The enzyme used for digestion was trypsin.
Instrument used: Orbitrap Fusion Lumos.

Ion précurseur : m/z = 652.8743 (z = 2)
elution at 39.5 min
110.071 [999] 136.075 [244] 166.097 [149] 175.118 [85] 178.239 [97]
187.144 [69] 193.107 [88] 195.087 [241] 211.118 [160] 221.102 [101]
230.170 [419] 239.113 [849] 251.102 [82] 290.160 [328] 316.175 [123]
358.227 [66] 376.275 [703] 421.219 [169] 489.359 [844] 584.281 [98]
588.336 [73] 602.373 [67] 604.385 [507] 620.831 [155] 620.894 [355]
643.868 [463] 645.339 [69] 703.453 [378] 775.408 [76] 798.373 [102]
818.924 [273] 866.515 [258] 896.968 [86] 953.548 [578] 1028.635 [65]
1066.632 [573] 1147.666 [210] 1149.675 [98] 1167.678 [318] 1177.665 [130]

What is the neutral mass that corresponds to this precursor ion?
Multiplying (m/z − 1.00728) by 2 gives a neutral mass of 1303.734 Da.

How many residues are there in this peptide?
Length: 9 residues.

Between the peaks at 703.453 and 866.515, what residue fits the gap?
gap=163.062; residue=tyrosine (Y); residue mass=163.063

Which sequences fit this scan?
HTLSYVDIK[TMT6plex] (almost certain, 99%)

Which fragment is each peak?
y1 at 376.275, y2 at 489.359, y3 at 604.385, y4 at 703.453, y5 at 866.515, y6 at 953.548, y7 at 1066.632, y8 at 1167.678, b2 at 239.113, y8-18 at 1149.675, b2-18 at 221.102, b4-18 at 421.219, b5-18 at 584.281, b7-18 at 798.373, a2 at 211.118, p-18(2+) at 643.868, internal SY at 251.102, immonium H at 110.071, immonium Y at 136.075, whole tag at 230.170

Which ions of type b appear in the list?
b2.